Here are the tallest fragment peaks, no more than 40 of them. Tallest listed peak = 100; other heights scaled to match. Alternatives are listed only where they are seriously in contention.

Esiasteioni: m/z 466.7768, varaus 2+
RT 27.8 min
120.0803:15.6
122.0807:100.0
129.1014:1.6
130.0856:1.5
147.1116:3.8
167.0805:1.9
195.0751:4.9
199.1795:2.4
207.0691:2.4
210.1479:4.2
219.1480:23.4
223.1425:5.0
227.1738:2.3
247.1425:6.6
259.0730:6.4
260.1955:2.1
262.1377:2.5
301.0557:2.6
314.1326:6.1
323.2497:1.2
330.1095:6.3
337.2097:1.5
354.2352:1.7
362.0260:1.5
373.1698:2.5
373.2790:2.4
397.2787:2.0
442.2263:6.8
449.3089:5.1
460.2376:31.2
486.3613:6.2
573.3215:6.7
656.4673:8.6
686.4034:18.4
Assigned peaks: 147.1116 -> y_1, 262.1377 -> y_2, 460.2376 -> y_4, 573.3215 -> y_5, 686.4034 -> y_6, 247.1425 -> b_2, 129.1014 -> y_1-H2O, 130.0856 -> y_1-NH3, 442.2263 -> y_4-H2O, 219.1480 -> a_2, 314.1326 -> internal PTD, 120.0803 -> imm(F)
Potential peptides:
1) FVLLPTDK (very high, 99%)
PTMs: none
Chemical formula: C45H73N9O12
Calculated monoisotopic mass: 931.5379 Da
Cleavages seen: 5 of 7
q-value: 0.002
Source protein: Kinase (SS50377_18486, V6LCH9)
Protein positions: 847-854
Order taken from the database: F1-V2, P5-T6

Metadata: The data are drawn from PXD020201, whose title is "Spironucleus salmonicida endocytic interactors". The specimen is from Spironucleus salmonicida. Experimental condition: extract: native anti-HA co-immunoprecipitation eluate. Digestion protease: trypsin. Which instrument? Orbitrap Fusion Lumos.